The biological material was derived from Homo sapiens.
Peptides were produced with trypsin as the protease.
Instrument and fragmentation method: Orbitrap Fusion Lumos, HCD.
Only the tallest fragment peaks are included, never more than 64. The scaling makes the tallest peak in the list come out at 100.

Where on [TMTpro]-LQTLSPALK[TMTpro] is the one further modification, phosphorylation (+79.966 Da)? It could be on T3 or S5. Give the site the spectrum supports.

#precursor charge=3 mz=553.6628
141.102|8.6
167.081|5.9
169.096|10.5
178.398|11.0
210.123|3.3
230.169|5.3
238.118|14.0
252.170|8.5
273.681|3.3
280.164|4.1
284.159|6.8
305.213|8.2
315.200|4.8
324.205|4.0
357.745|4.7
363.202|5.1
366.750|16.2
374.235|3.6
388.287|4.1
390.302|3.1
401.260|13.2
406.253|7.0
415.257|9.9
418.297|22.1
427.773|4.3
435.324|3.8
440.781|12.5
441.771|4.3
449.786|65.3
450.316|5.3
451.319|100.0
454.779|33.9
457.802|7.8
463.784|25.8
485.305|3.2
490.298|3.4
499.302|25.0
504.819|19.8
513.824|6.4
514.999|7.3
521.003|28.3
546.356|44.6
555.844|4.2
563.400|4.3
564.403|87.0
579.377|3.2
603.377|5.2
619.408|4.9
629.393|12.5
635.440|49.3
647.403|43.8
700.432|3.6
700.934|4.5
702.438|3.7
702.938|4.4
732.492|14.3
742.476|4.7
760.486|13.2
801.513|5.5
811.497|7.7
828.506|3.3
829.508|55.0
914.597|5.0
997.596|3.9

Agreement with b3+ at 647.403 and b4+ at 760.486 is found for S5 but not for T3. Assigned site S5: [TMTpro]-LQTLS[Phospho]PALK[TMTpro].

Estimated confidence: 0.99
Marked peaks:
y1+	451.319
y2+	564.403
y3+	635.440
y4+	732.492
y4++	366.750
b1+	418.297
b2+	546.356
b3+	647.403
b4+	760.486
y5-H3PO4+	801.513
y5-H3PO4++	401.260
y6-H3PO4+	914.597
y6-H3PO4++	457.802
b3-H2O+	629.393
b4-H2O+	742.476
b5-H3PO4+	829.508
b7-H3PO4+	997.596
a1+	390.302
a3+	619.408
precursor-H3PO4+++	521.003
int. PA-CO	141.102
int. PA	169.096
intact tag	305.213